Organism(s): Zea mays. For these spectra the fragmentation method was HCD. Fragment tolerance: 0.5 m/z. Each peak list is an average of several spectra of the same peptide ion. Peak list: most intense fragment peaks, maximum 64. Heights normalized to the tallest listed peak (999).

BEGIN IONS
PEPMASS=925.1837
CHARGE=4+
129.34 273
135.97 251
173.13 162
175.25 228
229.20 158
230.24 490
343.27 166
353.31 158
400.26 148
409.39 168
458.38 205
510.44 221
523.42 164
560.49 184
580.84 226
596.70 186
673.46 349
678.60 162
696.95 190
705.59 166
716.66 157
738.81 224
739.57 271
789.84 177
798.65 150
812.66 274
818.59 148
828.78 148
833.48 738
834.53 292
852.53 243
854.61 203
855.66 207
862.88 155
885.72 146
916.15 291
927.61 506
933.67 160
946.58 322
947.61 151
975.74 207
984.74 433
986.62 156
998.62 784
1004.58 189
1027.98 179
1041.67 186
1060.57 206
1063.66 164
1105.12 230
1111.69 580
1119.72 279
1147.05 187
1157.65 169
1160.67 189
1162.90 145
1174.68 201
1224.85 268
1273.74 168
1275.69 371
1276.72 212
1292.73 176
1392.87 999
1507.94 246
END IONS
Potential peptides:
* PAHYHVLWDENNFTADGLQTLTNNLC(+57.02)YTYAR: 99%
Mods: carbamidomethylation on C26
Formula: C165H237N45O51S
Peak labels:
y1 175.25
y2-NH3 229.20
b6^2+ 353.31
y3 409.39
y4 510.44
b9^2+ 560.49
y5 673.46
b6 705.59
b13^2+ 812.66
b7 818.59
y6 833.48
y6 iso1 834.53
y15-H2O^2+ 885.72
y7 946.58
y7 iso1 947.61
b17-H2O^2+ 975.74
b17^2+ 984.74
b8-H2O 986.62
b8 1004.58
y8 1060.57
b27^3+ 1063.66
b19^2+ 1105.12
y19^2+ 1111.69
b9 1119.72
y9-NH3 1157.65
y9 1174.68
y10 1275.69
y10 iso1 1276.72